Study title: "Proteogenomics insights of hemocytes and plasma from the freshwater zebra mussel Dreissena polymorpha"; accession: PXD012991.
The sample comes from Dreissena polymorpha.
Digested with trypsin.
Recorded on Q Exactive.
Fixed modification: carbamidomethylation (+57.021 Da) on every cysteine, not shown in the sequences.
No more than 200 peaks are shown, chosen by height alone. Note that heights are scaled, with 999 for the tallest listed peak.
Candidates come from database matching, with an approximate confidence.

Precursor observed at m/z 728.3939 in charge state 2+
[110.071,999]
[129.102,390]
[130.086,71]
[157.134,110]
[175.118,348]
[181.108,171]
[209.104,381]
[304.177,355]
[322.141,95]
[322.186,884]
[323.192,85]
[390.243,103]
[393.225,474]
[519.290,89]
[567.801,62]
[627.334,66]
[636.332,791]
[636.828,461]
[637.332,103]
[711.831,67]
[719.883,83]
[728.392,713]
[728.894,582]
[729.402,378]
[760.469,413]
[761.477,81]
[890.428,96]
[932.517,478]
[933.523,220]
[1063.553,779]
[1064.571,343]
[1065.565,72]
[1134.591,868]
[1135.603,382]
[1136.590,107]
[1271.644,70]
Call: AIHAMGDKIESKR (99%)
Theoretical neutral mass: 1454.7664 Da; Explained intensity: 89%; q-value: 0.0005; Neutral mass: 1454.773 Da; Order taken from the database: A1-I2, G6-D7, K8-I9, S11-K12
Labelled peaks:
imm H	110.071
a2	157.134
y1	175.118
int HA-CO	181.108
int HA	209.104
b3-H2O	304.177
b3	322.186
b3 iso1	323.192
y3	390.243
b4	393.225
y4	519.290
y10++	567.801
y11-H2O++	627.334
y11++	636.332
y11++ iso1	636.828
y11++ iso2	637.332
p-NH3++	719.883
p++	728.392
p++ iso1	728.894
p++ iso2	729.402
y6	760.469
y6 iso1	761.477
y8	932.517
y8 iso1	933.523
y9	1063.553
y10	1134.591
y10 iso1	1135.603
y11	1271.644